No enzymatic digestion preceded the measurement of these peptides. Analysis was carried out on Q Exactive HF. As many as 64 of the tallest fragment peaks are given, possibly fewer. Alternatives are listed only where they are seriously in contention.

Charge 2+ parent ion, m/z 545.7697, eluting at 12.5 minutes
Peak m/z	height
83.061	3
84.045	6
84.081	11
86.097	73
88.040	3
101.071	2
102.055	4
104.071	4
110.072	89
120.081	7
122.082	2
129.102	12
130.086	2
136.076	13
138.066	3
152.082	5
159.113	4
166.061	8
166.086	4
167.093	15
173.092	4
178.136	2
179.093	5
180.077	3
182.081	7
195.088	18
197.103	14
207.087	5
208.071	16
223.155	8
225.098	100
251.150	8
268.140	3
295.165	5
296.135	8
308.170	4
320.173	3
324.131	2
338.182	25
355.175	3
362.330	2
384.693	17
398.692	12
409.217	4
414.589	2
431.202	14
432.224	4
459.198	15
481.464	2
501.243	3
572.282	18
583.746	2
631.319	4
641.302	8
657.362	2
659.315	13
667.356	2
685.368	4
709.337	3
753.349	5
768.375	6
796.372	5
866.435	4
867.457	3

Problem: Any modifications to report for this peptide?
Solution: No modifications to list.

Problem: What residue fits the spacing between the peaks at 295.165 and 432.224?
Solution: The gap comes to 137.059. The residue that fits is histidine (H), residue mass 137.059.

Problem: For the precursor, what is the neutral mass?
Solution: (m/z − 1.00728) × 2 = 1089.525 Da.

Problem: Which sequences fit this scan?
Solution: SHIYTGHIY
Estimated confidence: confident, 99%

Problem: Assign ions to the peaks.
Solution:
- imm L/I, 86.097
- imm H, 110.072
- imm Y, 136.076
- int. GH-CO, 167.093
- y1, 182.081
- int. GH, 195.088
- a2, 197.103
- b2-H2O, 207.087
- int. HI-CO, 223.155
- b2, 225.098
- int. HI, 251.150
- y2, 295.165
- int. TGH, 296.135
- int. GHI, 308.170
- b3-H2O, 320.173
- b3, 338.182
- b7²⁺, 398.692
- int. TGHI, 409.217
- y3, 432.224
- int. YTGH, 459.198
- b4, 501.243
- y5-H2O, 572.282
- a6, 631.319
- b6-H2O, 641.302
- b6, 659.315
- y6, 753.349
- a7, 768.375
- b7, 796.372
- y7, 866.435

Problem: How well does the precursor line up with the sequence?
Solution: Using the theoretical m/z of 545.7694, one obtains an error of +0.5 ppm.

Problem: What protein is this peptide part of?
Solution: Disintegrin and metalloproteinase domain-containing protein 10 (ADAM10, O14672), residues 100 to 108.